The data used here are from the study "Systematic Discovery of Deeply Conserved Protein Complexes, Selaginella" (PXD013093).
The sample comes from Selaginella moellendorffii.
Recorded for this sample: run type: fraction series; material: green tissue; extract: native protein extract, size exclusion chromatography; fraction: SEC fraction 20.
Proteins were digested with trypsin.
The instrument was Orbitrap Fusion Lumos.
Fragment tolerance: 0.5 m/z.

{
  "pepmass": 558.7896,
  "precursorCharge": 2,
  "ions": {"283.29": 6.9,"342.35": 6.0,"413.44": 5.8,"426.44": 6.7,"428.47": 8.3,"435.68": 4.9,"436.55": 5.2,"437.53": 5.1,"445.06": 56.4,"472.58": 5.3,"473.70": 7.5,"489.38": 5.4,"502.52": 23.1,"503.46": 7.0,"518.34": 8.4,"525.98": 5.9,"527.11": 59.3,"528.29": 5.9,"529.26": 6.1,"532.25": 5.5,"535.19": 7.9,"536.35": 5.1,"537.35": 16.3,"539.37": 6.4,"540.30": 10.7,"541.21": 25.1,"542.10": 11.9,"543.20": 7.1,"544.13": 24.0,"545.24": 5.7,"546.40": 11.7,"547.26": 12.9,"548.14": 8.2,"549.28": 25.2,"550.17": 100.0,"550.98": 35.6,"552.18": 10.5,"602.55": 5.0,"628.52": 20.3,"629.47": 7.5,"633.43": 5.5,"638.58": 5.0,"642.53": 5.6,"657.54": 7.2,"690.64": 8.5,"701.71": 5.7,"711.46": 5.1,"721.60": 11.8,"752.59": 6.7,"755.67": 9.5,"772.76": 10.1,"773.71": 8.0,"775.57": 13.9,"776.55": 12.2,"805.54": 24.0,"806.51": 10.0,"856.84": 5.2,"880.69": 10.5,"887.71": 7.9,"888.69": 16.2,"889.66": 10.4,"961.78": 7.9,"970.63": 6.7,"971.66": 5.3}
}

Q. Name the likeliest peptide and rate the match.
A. IDLM[Oxidation]SLSGHK
Probability correct: 99%

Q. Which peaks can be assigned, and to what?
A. 550.17: p-H2O++, 445.06: y8++, 805.54: a8, 502.52: y9++, 628.52: y6, 888.69: y8, 775.57: y7, 776.55: b7, 889.66: y8 iso1, 428.47: y4, 629.47: y6 iso1, 970.63: b9, 342.35: b3, 489.38: b4, 971.66: b9 iso1

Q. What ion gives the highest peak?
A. m/z 550.17 is p-H2O++: the whole peptide after loss of water.

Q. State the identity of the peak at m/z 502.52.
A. The signal at m/z 502.52 is annotated y9++: the last 9 residues (DLMSLSGHK), charge 2+.

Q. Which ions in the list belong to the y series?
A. y4, y6, y7, y8 and y9.